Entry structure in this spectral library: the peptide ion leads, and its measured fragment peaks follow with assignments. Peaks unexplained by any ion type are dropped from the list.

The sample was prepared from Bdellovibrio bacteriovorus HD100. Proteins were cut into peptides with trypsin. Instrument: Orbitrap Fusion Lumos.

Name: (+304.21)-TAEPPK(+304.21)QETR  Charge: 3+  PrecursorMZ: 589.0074
259.1390 7 y2-NH3;
276.1665 56 y2;
305.2137 10 intact tag;
406.2630 16 b1;
477.2997 29 b2;
531.8155 10 y6^2;
533.2673 10 y4;
578.3444 10 a3;
580.3413 100 y7^2;
606.3410 96 b3;
616.8792 17 b6^2;
680.3779 13 y9^2;
745.4348 14 b8^2;
1062.6226 16 y6;
1159.6741 46 y7
Match confidence: 99%

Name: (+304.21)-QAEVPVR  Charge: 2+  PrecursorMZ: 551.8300
175.1189 57 y1;
305.2141 15 intact tag;
354.2136 55 y3-NH3;
371.2401 44 y3;
433.2731 32 b1;
453.2832 11 y4-NH3;
470.3071 84 y4;
504.3109 27 b2;
542.8229 9 precursor-H2O^2;
599.3525 6 y5;
605.3586 19 a3;
633.3516 100 b3;
670.3892 26 y6;
704.4235 12 a4;
714.4066 6 b4-H2O;
732.4203 73 b4
Match confidence: 98%

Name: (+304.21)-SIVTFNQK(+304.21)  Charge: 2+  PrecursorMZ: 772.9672
305.2138 48 intact tag;
392.2458 81 b1;
451.3195 68 y1;
477.3347 32 a2;
487.3239 55 b2-H2O;
505.3299 86 b2;
576.4008 13 a3;
579.3784 33 y2;
604.3981 100 b3;
687.4344 17 b4-H2O;
693.4207 65 y3;
705.4457 59 b4;
764.4528 24 precursor-NH3^2;
834.5045 19 b5-H2O;
840.4893 57 y4;
852.5168 39 b5;
941.5359 82 y5;
966.5559 36 b6;
1040.6038 43 y6;
1094.6184 36 b7;
1153.6908 19 y7
Match confidence: 99%

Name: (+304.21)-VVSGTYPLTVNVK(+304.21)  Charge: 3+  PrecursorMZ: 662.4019
136.0753 26 immonium Y;
211.1439 13 internal-PL;
294.1807 44 internal-PLT-H2O;
305.2144 13 intact tag;
312.1898 18 internal-PLT;
376.2868 8 a1;
404.2826 24 b1;
451.3187 100 y1;
503.3501 24 b2;
550.3876 27 y2;
590.3830 12 b3;
647.4030 34 b4;
664.4288 57 y3;
720.4552 8 a5;
730.4381 30 b5-H2O;
748.4508 66 b5;
763.5000 16 y4;
864.5453 16 y5;
883.5184 17 a6;
893.5025 25 b6-H2O;
911.5140 75 b6;
1074.6819 6 y7
Match confidence: 99%

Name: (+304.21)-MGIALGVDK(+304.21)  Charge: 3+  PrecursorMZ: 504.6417
242.1492 2 internal-GIA;
283.6763 2 y2^2;
305.2132 10 intact tag;
436.2543 11 b1;
451.3189 42 y1;
493.2753 46 b2;
566.3455 89 y2;
578.3645 16 a3;
606.3589 70 b3;
649.4011 7 a4;
665.4136 10 y3;
677.3959 100 b4;
704.4250 2 y4-H2O;
722.4353 28 y4;
762.4844 2 a5;
790.4806 9 b5;
835.5197 2 y5;
847.5007 25 b6
Match confidence: 99%

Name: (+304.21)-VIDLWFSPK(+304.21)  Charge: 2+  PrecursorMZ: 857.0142
305.2138 13 intact tag;
342.2018 2 internal-IDL;
376.2873 20 a1;
404.2822 50 b1;
415.1981 2 internal-DLW;
451.3192 16 y1;
489.3711 2 a2;
517.3659 20 b2;
528.2795 2 internal-IDLW;
548.3718 100 y2;
617.3922 4 y3-H2O;
632.3929 70 b3;
635.4038 49 y3;
717.4816 6 a4;
745.4766 53 b4;
764.4608 2 y4-H2O;
782.4716 30 y4;
848.0072 4 precursor-H2O^2;
903.5610 13 a5;
931.5557 35 b5;
968.5508 19 y5;
1050.6289 6 a6;
1078.6239 28 b6;
1081.6350 14 y6;
1137.6632 3 a7;
1147.6456 7 b7-H2O;
1165.6548 21 b7;
1196.6606 9 y7;
1309.7454 10 y8
Match confidence: 99%